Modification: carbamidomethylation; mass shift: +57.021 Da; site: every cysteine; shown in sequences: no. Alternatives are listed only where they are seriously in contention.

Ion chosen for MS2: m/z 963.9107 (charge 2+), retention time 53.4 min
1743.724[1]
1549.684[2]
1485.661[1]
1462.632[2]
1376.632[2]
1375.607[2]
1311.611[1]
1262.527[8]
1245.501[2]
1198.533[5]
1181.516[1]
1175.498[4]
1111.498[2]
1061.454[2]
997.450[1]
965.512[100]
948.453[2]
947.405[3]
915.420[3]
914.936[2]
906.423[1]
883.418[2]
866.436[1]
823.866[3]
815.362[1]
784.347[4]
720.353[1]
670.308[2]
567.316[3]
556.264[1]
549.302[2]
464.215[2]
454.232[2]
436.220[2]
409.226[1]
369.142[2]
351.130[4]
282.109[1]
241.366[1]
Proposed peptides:
1) IS[Phospho]PSSLSNNYNNM[Oxidation]NNR[Label:13C(6)] 99%
Calculated monoisotopic mass: 1925.8034 Da; Bonds covered: 12 of 15; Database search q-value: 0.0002; Taxon: Homo sapiens; Order taken from the database: I1-S2, N14-R16
Marked peaks:
1743.724[1] = ?
1549.684[2] = y13
1485.661[1] = ?
1462.632[2] = y12
1376.632[2] = ?
1375.607[2] = y11
1311.611[1] = y11-CH4SO
1262.527[8] = y10
1245.501[2] = y10-NH3
1198.533[5] = y10-CH4SO
1181.516[1] = ?
1175.498[4] = y9
1111.498[2] = y9-CH4SO
1061.454[2] = y8
997.450[1] = y8-CH4SO
965.512[100] = ?
948.453[2] = ?
947.405[3] = y7
915.420[3] = ?
914.936[2] = precursor-H3PO4++
906.423[1] = ?
883.418[2] = y7-CH4SO
866.436[1] = ?
823.866[3] = y14++
815.362[1] = y14-NH3++
784.347[4] = y6
720.353[1] = y6-CH4SO
670.308[2] = y5
567.316[3] = b6-H3PO4
556.264[1] = y4
549.302[2] = ?
464.215[2] = ?
454.232[2] = b5-H3PO4
436.220[2] = ?
409.226[1] = y3
369.142[2] = ?
351.130[4] = ?
282.109[1] = ?
241.366[1] = ?

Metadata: Species: Homo sapiens. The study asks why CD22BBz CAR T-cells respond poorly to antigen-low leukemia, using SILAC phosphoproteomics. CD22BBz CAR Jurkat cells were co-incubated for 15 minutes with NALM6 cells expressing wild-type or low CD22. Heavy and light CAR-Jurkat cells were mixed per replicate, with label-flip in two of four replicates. Recorded for this sample: strain: Jurkat (CD22BBz CAR clone) co-incubated with NALM6; material: cells; time: 15 min co-incubation; extract: phosphopeptides (TiO2 and Fe-NTA enrichment); fraction: high pH fraction 11. Proteins were subjected to digestion with trypsin. Which instrument and fragmentation? Q Exactive HF-X and HCD.